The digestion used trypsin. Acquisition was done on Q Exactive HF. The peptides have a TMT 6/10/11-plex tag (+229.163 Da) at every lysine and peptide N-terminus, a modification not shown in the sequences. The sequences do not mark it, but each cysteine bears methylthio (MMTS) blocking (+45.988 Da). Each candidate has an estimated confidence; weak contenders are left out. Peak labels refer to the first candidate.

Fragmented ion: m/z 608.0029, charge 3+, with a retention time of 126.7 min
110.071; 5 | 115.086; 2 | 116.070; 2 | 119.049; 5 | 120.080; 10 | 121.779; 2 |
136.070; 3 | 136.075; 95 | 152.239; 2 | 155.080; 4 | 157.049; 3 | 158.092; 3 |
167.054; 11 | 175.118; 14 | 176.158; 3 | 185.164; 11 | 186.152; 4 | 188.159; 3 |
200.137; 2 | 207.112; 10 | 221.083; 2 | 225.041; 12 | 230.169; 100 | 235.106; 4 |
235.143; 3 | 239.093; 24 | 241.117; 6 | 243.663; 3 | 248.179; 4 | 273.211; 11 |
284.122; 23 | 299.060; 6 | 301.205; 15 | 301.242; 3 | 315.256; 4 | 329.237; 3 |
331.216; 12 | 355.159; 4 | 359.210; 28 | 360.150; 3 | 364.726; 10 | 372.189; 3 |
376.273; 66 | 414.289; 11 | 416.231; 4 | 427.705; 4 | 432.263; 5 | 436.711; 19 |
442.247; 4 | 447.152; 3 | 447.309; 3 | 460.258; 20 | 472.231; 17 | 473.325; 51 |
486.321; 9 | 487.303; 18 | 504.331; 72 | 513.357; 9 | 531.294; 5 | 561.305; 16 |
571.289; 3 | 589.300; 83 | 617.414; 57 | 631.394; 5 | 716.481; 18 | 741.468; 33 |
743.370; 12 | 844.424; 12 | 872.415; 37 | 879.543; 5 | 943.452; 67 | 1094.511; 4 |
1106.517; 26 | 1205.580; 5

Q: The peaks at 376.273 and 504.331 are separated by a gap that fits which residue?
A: Observed 128.058, residue mass 128.059, matched to glutamine (Q).

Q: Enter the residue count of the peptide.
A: A total of 12 residues.

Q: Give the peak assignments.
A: 376.27: y1, 504.33: y2, 617.41: y3, 716.48: y4, 879.54: y5, 359.21: b1, 460.26: b2, 589.30: b3, 743.37: b5, 872.42: b6, 943.45: b7, 1106.52: b8, 1205.58: b9, 486.32: y2-H2O, 487.30: y2-NH3, 442.25: b2-H2O, 571.29: b3-H2O, 331.22: a1, 432.26: a2, 561.31: a3, 844.42: a6, 155.08: internal PG, 207.11: internal AY-CO, 235.11: internal AY, 284.12: internal EPG, 355.16: internal PGEA, 136.08: immonium Y, 230.17: cleaved tag

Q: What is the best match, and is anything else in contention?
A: ETEPGEAYVIQK
How sure: firm

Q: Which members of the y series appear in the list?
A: y1, y2, y3, y4 and y5.